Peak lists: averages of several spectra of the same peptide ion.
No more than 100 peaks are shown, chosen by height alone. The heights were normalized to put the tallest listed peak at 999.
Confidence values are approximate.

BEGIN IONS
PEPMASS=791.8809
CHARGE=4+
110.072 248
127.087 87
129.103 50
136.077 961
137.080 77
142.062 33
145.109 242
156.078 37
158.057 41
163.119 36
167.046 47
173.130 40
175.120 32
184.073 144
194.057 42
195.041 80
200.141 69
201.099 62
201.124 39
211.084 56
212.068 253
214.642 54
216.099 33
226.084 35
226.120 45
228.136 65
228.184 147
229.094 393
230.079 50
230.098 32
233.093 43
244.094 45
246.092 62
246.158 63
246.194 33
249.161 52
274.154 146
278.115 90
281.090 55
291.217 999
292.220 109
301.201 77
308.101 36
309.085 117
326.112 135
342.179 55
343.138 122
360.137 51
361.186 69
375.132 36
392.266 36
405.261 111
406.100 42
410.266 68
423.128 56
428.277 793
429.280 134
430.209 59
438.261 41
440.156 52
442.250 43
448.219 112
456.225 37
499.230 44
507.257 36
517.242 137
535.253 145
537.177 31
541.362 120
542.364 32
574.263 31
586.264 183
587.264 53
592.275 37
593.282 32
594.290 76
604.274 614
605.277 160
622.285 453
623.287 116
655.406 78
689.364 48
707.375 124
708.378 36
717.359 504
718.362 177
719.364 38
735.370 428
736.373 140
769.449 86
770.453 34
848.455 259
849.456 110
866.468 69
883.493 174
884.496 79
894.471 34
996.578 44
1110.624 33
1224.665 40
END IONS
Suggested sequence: (+144.10)-ESSSSLLYNNNNNNNMNNINNNIHK(+144.10) - 99%
Modifications: an iTRAQ 4-plex tag on the N-terminus and an iTRAQ 4-plex tag on K25
Monoisotopic mass: 3163.4945 Da
Explained intensity: 78%
Residues whose order the peaks leave open: Y8-M16
Peak assignments: imm H 110.072, imm Y 136.077, imm Y isotope 137.080, whole tag 145.109, int. SL-28 173.130, int. NI-28 200.141, int. NN-28 201.099, int. SL 201.124, y_2^2 214.642, int. NI 228.136, int. NN 229.094, int. NN isotope 230.098, int. NM 246.092, a_1 246.158, b_1 274.154, int. YN 278.115, y_1 291.217, y_1 isotope 292.220, int. NNI 342.179, int. NNN 343.138, int. NNM 360.137, b_2 361.186, y_2-18 410.266, y_2 428.277, y_2 isotope 429.280, b_3-18 430.209, y_6^2 442.250, b_3 448.219, int. NNIN 456.225, a_4 507.257, b_4-18 517.242, b_4 535.253, y_3 541.362, y_3 isotope 542.364, a_5 594.290, b_5-18 604.274, b_5-18 isotope 605.277, b_5 622.285, b_5 isotope 623.287, y_4 655.406, a_6 707.375, a_6 isotope 708.378, b_6-18 717.359, b_6-18 isotope 718.362, b_6-18 2nd isotope 719.364, b_6 735.370, b_6 isotope 736.373, y_5 769.449, y_5 isotope 770.453, b_7 848.455, b_7 isotope 849.456, y_6-17 866.468, y_6 883.493, y_6 isotope 884.496, y_7 996.578, y_8 1110.624, y_9 1224.665

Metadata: Species sampled: Plasmodium falciparum. The technique used to fragment the peptides was HCD.